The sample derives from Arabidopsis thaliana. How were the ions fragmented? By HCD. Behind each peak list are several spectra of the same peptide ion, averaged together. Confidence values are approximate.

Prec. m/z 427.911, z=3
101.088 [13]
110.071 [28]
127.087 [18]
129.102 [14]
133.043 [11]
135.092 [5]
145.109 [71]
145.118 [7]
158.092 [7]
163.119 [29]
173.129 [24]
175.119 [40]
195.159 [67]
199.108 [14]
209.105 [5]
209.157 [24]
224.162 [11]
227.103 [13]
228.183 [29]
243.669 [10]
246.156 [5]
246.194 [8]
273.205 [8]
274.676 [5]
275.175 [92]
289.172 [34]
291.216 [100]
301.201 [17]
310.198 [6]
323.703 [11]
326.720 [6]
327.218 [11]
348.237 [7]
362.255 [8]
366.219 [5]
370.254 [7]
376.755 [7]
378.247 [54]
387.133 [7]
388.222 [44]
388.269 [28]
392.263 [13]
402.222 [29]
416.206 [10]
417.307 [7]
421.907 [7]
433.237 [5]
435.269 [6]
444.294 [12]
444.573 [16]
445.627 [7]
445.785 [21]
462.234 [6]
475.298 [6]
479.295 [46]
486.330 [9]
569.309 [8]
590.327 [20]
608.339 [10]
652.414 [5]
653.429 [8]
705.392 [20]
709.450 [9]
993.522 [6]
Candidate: (+144.10)-K(+144.10)C(+57.02)PETSK(+144.10) 99%
Chemical formula: C46[13C]9H96N13[15N]3O16S
Monoisotopic mass: 1280.7124 Da
Share of listed intensity explained: 38%
Species: Arabidopsis thaliana
Stretches of unproven order: none
Fragment ions: 291.216 = y1, 145.109 = cleaved tag, 378.247 = y2, 479.295 = y3, 289.172 = b2^2, 402.222 = b4^2, 209.157 = b1^2, 705.392 = y5, 590.327 = y4-18, 133.043 = immonium C(cam), 608.339 = y4, 273.205 = y1-18, 417.307 = b1, 421.907 = precursor-18^3, 387.133 = int. C(+57.02)PE